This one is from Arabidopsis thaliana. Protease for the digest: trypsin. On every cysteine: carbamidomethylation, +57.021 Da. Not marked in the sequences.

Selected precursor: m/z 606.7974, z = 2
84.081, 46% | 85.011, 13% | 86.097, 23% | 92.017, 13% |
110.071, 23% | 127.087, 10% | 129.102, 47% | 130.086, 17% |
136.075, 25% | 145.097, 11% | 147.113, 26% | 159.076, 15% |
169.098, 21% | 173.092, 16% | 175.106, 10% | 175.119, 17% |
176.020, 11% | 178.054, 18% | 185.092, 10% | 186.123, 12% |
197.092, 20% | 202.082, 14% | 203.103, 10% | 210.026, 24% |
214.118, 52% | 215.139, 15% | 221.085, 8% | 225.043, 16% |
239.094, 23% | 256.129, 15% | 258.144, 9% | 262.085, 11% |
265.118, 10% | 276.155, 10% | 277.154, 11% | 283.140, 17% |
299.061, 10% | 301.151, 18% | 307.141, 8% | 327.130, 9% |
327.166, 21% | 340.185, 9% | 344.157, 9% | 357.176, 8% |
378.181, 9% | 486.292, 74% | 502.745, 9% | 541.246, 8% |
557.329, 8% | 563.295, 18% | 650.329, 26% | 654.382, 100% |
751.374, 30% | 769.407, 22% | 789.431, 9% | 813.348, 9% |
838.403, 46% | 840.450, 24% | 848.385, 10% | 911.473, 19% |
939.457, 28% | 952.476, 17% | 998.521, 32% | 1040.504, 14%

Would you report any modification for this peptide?
None.

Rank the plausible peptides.
ATTTSTSGSLMR
Certainty: 0.99

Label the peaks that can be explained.
Imm-L/I (86.10), a2 (145.10), b2 (173.09), y1 (175.12), b3-H2O (256.13), internal GSL (258.14), b4-H2O (357.18), y5 (563.30), y6 (650.33), y7 (751.37), y8 (838.40), y9 (939.46), y10 (1040.50)

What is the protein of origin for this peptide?
BEACH domain-containing protein C2 (BCHC2, F4IG73), residues 2644 to 2655; it is shared, with other genes numbering 3.

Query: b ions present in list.
b2.